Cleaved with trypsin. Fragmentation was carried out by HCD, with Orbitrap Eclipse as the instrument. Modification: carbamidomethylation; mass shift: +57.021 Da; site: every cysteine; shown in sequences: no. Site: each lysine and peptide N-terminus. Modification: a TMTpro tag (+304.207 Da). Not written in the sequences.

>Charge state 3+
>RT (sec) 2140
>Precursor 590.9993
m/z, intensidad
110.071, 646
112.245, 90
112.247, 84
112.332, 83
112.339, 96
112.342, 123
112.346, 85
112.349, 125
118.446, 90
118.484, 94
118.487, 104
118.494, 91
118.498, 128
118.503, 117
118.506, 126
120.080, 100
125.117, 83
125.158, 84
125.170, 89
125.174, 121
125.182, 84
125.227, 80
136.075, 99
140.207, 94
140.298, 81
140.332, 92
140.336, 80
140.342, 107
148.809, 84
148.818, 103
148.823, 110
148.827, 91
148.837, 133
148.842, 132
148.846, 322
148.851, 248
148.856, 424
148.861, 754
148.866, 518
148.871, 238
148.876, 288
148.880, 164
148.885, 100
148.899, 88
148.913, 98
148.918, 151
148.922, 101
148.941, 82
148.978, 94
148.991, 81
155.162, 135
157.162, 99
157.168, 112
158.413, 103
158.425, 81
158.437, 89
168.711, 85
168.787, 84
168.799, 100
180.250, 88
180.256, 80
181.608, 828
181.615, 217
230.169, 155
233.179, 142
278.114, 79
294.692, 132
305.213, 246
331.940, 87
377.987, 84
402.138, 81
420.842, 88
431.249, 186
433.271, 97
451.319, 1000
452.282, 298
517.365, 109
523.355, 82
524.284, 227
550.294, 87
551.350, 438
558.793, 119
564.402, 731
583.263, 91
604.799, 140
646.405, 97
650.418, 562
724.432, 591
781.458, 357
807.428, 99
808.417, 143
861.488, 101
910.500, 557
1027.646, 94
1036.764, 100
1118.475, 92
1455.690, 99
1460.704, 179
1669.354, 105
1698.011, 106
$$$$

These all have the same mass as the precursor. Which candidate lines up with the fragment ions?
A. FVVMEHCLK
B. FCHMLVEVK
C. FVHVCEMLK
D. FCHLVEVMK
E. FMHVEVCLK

Choice A, FVVMEHCLK. Matched b and y fragment ions: 11 for A, 2 for B, 4 for C, 2 for D and 5 for E.

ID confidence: very high, 99%
Explained peaks:
* 110.07 = imm(H)
* 120.08 = imm(F)
* 305.21 = cleaved tag
* 431.25 = y_4++
* 451.32 = y_1
* 452.28 = b_1
* 523.36 = a_2
* 524.28 = b_6++
* 551.35 = b_2
* 564.40 = y_2
* 650.42 = b_3
* 724.43 = y_3
* 781.46 = b_4
* 861.49 = y_4
* 910.50 = b_5